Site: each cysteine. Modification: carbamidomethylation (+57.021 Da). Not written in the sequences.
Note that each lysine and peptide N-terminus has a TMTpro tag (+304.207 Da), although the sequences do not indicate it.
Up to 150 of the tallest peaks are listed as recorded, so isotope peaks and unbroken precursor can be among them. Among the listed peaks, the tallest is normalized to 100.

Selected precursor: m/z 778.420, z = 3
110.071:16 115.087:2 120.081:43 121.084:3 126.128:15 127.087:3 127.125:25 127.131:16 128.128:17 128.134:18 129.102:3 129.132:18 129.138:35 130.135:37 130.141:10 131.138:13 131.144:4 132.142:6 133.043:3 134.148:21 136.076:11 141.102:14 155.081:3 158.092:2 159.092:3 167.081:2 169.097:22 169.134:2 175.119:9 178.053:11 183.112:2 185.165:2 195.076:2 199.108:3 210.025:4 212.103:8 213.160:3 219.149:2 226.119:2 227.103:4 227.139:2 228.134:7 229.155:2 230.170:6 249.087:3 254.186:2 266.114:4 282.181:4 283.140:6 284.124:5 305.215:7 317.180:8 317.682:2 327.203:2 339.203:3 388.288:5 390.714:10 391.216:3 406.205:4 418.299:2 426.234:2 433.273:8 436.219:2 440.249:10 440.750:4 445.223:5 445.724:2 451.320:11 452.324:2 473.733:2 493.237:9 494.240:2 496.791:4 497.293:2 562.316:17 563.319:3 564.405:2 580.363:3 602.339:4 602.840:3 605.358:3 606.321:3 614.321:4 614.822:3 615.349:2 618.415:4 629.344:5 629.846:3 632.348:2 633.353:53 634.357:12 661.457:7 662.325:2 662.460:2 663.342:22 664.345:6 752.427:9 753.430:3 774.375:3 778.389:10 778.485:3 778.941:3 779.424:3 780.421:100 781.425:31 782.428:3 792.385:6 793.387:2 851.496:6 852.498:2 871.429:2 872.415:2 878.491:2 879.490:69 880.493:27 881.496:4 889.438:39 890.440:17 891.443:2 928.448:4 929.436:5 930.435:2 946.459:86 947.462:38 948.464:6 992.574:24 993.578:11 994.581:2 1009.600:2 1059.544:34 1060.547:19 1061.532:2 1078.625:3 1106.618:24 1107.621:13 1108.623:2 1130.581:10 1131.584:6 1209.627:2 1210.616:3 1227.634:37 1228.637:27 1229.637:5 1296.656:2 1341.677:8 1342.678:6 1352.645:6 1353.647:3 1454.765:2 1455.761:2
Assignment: QEAFVLNPAIGPEGLSGSSR
Posterior probability: 0.99
Bond coverage: 17 of 19
Source protein: Glucokinase regulatory protein (Gckr, Q91X44)
Protein positions: 240-259
Organism: Mus musculus
Precursor neutral mass: 2332.238 Da
Peaks accounted for: imm(F) at 120.081, imm(F) iso1 at 121.084, reporter at 126.128, GP-CO internal at 127.087, reporter at 127.125, reporter at 127.131, reporter at 128.128, reporter at 128.134, reporter at 129.132, reporter at 129.138, reporter at 130.135, reporter at 130.141, reporter at 131.138, reporter at 131.144, reporter at 132.142, reporter at 134.148, PA-CO internal at 141.102, GP internal at 155.081, y1-NH3 at 158.092, PA internal at 169.097, y1 at 175.119, VL-CO internal at 185.165, PE-CO internal at 199.108, NP internal at 212.103, VL internal at 213.160, PE internal at 227.103, LN internal at 228.134, GPE-H2O internal at 266.114, PAI internal at 282.181, NPA internal at 283.140, GPE internal at 284.124, tag ion at 305.215, VLN internal at 327.203, PAIG internal at 339.203, y4 at 406.205, b1 at 433.273, y9-H2O^2+ at 436.219, y9^2+ at 445.223, y9^2+ iso1 at 445.724, y10^2+ at 473.733, y5 at 493.237, y5 iso1 at 494.240, b2 at 562.316, b2 iso1 at 563.319, a3 at 605.358, y6 at 606.321, y13^2+ at 614.321, y13^2+ iso1 at 614.822, b3 at 633.353, b3 iso1 at 634.357, y7 at 663.342, y7 iso1 at 664.345, a4 at 752.427, a4 iso1 at 753.430, y8-H2O at 774.375, b4 at 780.421, b4 iso1 at 781.425, b4 iso2 at 782.428, y8 at 792.385, y8 iso1 at 793.387, a5 at 851.496, a5 iso1 at 852.498, y9-H2O at 871.429, y9-NH3 at 872.415, b5 at 879.490, b5 iso1 at 880.493, b5 iso2 at 881.496, y9 at 889.438, y9 iso1 at 890.440, y9 iso2 at 891.443, y10-H2O at 928.448, y10-NH3 at 929.436, y10-NH3 iso1 at 930.435, y10 at 946.459, y10 iso1 at 947.462, y10 iso2 at 948.464, b6 at 992.574, b6 iso1 at 993.578, b6 iso2 at 994.581, y11 at 1059.544, y11 iso1 at 1060.547, a7 at 1078.625, b7 at 1106.618, b7 iso1 at 1107.621, b7 iso2 at 1108.623, y12 at 1130.581, y12 iso1 at 1131.584, y13-H2O at 1209.627, y13-NH3 at 1210.616, y13 at 1227.634, y13 iso1 at 1228.637, y13 iso2 at 1229.637, y14 at 1341.677, y14 iso1 at 1342.678, y15 at 1454.765, y15 iso1 at 1455.761

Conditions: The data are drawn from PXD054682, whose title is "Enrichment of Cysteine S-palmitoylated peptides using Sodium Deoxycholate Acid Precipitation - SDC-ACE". Organisms in this study: Acyrthosiphon pisum and Mus musculus. The digesting enzyme was trypsin. Fragmentation method: HCD.